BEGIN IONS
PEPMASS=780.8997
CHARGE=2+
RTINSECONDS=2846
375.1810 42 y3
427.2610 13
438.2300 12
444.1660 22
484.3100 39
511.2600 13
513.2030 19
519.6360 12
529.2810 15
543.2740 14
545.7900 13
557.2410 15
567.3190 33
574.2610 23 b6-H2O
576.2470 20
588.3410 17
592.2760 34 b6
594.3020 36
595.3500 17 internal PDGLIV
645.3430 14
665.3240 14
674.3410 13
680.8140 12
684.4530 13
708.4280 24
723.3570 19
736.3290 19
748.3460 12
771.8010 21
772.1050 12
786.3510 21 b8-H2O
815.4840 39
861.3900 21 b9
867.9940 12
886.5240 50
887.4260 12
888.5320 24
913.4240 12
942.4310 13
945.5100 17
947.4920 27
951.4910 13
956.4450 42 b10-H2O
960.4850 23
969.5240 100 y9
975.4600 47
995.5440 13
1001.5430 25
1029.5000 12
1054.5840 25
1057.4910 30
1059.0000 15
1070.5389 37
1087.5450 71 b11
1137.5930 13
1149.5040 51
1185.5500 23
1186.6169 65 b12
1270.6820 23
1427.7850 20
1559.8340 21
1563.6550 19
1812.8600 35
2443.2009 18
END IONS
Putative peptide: ANFTGTPDGLIVIEN - moderate, 70%

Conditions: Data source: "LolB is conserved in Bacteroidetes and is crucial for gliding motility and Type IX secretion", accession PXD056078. Sample species: Flavobacterium johnsoniae. The peptides result from digestion with trypsin. Data were collected on timsTOF Pro.